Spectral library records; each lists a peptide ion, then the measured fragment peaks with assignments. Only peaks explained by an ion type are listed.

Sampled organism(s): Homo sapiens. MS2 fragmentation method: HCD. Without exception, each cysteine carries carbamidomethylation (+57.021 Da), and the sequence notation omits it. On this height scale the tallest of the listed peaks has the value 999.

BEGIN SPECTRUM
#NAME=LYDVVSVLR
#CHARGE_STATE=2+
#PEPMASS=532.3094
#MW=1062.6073
Product m/z;norm. int.;Ion
136.075;999;imm Y
158.092;10;y1-NH3
175.119;217;y1
187.107;75;int VS
213.160;24;int VL
215.102;45;int DV
249.159;755;a2
251.102;10;int YD-CO
268.164;30;int VVS-H2O
271.175;68;y2-NH3
277.154;157;b2
279.096;57;int YD
286.176;26;int VVS
288.201;44;y2
314.170;17;int DVV
378.164;35;int YDV
387.270;39;y3
392.181;300;b3
457.272;11;y4-NH3
463.254;38;a4
474.302;253;y4
491.247;11;b4
573.370;423;y5
672.438;307;y6
769.452;11;y7-H2O
770.446;30;y7-NH3
787.465;986;y7
950.528;183;y8
END SPECTRUM
Conf.: 99%

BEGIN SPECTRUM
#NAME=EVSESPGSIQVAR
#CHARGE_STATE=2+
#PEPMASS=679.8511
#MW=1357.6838
Product m/z;norm. int.;Ion
155.082;19;int PG
171.112;19;int VA
175.118;59;y1
189.086;151;int SE-CO
199.071;172;int SE-H2O
201.123;473;a2
211.108;85;b2-H2O
217.081;258;int SE
229.117;139;b2
246.156;77;y2
286.103;80;int SES-H2O
298.139;95;b3-H2O
304.113;233;int SES
316.149;23;b3
345.223;31;y3
414.240;225;y8++
448.748;35;y9-H2O++
457.754;28;y9++
473.284;81;y4
514.216;25;b5-H2O
673.400;21;y6
730.423;141;y7
827.472;999;y8
914.503;349;y9
1043.533;40;y10
1130.571;288;y11
END SPECTRUM
Conf.: 99%

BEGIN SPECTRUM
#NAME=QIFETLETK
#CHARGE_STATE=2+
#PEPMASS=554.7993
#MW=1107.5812
Product m/z;norm. int.;Ion
120.081;802;imm F
129.103;152;y1-H2O
130.087;85;y1-NH3
147.113;141;y1
187.145;11;int TL-CO
197.129;379;int TL-H2O
214.156;526;a2
215.139;19;int TL
224.140;354;b2-H2O
225.124;71;b2-NH3
230.151;93;y2-H2O
242.150;160;b2
248.161;669;y2
249.124;142;int FE-CO
277.119;441;int FE
359.193;165;y3-H2O
360.156;98;int FET-H2O
371.208;53;b3-H2O
372.192;163;b3-NH3
377.205;167;y3
378.167;61;int FET
425.223;77;y7-H2O++
434.226;22;y7++
490.290;257;y4
500.249;88;b4-H2O
501.240;30;b4-NH3
518.258;21;b4
545.794;596;p-H2O++
573.324;50;y5-H2O
591.337;890;y5
601.304;22;b5-H2O
602.280;104;b5-NH3
702.370;151;y6-H2O
714.386;54;b6-H2O
720.381;545;y6
843.424;251;b7-H2O
849.438;63;y7-H2O
867.448;999;y7
944.479;24;b8-H2O
END SPECTRUM
Conf.: 99%